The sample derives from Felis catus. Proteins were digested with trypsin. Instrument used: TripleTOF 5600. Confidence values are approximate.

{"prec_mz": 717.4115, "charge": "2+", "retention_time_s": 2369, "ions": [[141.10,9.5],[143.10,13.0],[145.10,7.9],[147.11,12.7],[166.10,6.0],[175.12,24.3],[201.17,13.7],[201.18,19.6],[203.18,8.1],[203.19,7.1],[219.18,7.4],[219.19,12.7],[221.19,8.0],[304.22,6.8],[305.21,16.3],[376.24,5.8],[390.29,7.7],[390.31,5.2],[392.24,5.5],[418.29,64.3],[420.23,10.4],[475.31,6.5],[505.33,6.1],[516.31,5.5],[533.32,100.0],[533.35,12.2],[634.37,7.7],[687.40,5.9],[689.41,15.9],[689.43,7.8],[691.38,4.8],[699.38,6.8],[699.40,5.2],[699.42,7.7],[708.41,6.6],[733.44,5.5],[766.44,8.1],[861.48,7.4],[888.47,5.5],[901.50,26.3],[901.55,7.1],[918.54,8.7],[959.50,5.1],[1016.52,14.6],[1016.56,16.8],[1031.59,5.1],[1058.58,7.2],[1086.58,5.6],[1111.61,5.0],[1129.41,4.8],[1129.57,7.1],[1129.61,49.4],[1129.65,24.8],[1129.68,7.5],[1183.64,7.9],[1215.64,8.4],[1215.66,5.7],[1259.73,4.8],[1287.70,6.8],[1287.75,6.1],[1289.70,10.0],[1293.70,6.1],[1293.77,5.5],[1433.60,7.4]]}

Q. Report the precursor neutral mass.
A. The m/z less the proton mass (1.00728), all multiplied by 2, is 1432.808 Da.

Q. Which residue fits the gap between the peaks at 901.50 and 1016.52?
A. The residue matching the gap of 115.02 is aspartate (D), residue mass 115.03.

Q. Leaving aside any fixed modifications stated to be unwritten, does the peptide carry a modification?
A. Yes. Modification list: an iTRAQ 8-plex tag on the N-terminus.

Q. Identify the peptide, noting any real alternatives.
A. [iTRAQ8plex]-LDTVQGILDR
Confidence in the match: 0.99

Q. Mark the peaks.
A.
175.12: y1
305.21: intact tag
418.29: b1
505.33: a2
516.31: y4
533.32: b2
634.37: b3
708.41: prec-H2O^2
733.44: b4
861.48: b5
901.50: y8
1016.52: y9
1031.59: b7
1259.73: b9

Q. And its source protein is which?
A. Charged multivesicular body protein 7 (CHMP7, A0ABI8A6T9), residues 302 to 311.